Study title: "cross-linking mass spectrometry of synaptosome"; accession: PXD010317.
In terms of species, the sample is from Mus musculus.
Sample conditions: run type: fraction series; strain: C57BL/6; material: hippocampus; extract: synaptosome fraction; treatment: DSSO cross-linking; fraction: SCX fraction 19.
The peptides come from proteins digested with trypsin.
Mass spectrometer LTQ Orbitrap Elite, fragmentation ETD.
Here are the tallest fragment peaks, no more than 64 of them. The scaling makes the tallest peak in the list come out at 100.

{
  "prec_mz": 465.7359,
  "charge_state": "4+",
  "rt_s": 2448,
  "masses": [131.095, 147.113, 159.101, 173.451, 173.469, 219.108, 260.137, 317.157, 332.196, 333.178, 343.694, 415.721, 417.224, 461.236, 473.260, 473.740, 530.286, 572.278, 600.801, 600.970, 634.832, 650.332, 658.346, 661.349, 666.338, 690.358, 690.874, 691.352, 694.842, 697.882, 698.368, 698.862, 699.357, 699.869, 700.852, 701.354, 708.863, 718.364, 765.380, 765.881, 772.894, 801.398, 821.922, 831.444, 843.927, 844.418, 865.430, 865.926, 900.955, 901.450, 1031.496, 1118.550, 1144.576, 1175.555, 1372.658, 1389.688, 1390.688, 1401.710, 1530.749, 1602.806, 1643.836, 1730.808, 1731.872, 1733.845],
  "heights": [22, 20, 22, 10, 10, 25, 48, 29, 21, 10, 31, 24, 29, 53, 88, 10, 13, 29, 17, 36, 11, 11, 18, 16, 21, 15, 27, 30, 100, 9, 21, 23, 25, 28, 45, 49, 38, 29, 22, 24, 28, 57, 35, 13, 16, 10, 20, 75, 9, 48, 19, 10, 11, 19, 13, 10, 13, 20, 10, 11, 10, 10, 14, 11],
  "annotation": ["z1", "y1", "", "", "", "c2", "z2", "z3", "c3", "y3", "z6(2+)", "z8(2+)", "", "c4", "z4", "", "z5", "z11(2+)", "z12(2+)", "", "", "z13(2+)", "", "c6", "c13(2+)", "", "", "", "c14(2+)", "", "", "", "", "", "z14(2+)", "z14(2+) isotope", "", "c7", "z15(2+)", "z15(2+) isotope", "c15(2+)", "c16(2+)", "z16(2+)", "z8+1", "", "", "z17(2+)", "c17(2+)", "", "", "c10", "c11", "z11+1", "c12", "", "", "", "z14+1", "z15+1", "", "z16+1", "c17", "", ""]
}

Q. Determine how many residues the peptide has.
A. The peptide is 18 residues long.

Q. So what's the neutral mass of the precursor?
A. Evaluating 4 × (m/z − 1.00728) gives 1858.914 Da.

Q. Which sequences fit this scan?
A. NSLETVGTPDSGRGRGEK [firm]

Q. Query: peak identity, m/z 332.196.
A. The peak at m/z 332.196 is c3: the first 3 residues (NSL), charge 1+.

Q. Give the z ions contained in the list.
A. z1, z2, z3, z4, z5, z6, z8, z11, z12, z13, z14, z15, z16 and z17.